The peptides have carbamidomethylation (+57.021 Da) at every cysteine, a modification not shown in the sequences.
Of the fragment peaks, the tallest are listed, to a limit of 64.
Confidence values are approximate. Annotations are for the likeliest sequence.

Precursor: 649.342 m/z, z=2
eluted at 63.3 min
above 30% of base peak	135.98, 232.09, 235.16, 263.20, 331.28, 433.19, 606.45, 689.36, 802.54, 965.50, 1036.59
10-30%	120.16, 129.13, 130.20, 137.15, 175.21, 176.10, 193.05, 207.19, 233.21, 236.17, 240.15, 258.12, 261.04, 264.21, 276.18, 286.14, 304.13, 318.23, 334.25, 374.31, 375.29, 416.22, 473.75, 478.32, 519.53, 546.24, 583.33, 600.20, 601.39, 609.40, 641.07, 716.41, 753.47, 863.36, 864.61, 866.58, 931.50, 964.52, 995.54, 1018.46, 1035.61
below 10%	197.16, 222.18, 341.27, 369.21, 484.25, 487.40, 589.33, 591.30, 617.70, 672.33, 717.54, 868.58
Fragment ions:
120.16  imm(F)
129.13  y1-H2O
135.98  imm(Y)
235.16  a2
263.20  b2
334.25  b3
374.31  y4
487.40  y5
601.39  y6
716.41  y7
717.54  y7 iso1
964.52  y9
1035.61  y10
Putative IDs:
1. VYATFDNIGGLK - almost certain, 99%
Mods: none
Monoisotopic mass: 1296.6714 Da
Intensity explained: 29%
Bonds covered: 6 of 11
Precursor neutral mass: 1296.669 Da
Order not fixed by the main ion series: V1-Y2, T4-F5, G9-K12

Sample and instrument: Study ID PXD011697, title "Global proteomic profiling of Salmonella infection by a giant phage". Recorded for this sample: organism: Salmonella enterica serovar Typhimurium; material: cells; medium: M9CA medium with glucose. Proteolysis: trypsin. The instrument was Orbitrap Fusion Lumos. Fragments were measured at unit resolution, so match them within 0.5 m/z.